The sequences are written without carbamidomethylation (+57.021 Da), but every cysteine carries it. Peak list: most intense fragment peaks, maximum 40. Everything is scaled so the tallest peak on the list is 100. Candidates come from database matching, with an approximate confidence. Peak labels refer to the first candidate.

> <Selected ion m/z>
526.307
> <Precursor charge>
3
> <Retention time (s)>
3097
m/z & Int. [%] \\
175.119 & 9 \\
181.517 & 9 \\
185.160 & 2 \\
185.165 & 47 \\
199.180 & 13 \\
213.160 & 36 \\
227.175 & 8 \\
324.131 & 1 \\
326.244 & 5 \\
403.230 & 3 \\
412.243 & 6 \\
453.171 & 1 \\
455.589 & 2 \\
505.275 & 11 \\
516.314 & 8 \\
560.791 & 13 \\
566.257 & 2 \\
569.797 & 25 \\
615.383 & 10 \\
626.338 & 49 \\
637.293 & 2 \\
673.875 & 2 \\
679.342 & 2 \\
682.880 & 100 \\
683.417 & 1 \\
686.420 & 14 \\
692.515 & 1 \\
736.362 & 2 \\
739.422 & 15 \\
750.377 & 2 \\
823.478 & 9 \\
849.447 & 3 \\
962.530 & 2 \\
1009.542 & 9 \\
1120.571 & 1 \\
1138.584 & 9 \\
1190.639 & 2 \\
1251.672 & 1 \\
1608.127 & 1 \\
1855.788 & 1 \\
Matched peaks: 175.119 = y1, 403.230 = y3, 516.314 = y4, 615.383 = y5, 686.420 = y6, 823.478 = y7, 412.243 = y7(2+), 1009.542 = y9, 505.275 = y9(2+), 1138.584 = y10, 569.797 = y10(2+), 1251.672 = y11, 626.338 = y11(2+), 682.880 = y12(2+), 455.589 = y12(3+), 739.422 = y13(2+), 213.160 = b2, 326.244 = b3, 962.530 = b9, 1120.571 = y10-H2O, 560.791 = y10-H2O(2+), 673.875 = y12-H2O(2+), 185.165 = a2, 199.180 = internal LL-CO, 227.175 = internal LL, 324.131 = internal GEH, 453.171 = internal EGEH
Suggested sequence: VLLLEGEHAVLLDR
Estimated probability: 0.99
Other candidates: none found
Chemical formula: C71H121N19O21
Backbone bonds with an ion: 11 of 13
Protein's organism: Chlamydomonas reinhardtii
Precursor neutral mass: 1575.899 Da
Stretches of unproven order: G6-E7, L12-D13

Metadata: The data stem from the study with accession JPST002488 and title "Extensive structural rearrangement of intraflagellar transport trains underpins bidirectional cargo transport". The sample was prepared from Chlamydomonas reinhardtii. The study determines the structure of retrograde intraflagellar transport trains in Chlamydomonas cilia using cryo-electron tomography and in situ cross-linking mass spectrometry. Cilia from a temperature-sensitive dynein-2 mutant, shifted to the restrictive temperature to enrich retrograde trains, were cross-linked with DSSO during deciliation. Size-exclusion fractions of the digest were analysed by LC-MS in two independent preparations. Experimental condition: strain: CC-4422 (dhc1b-3, mt+); genotype: dhc1b-3 temperature-sensitive dynein-2 heavy chain mutant; material: cilia; treatment: 34 °C for 10 hours, in situ DSSO cross-linking; medium: Tris-acetate-phosphate (TAP); extract: DSSO cross-linked peptides, size exclusion chromatography fraction; fraction: SEC C4. Digestion of the proteins employed trypsin. Data were collected on Orbitrap Eclipse.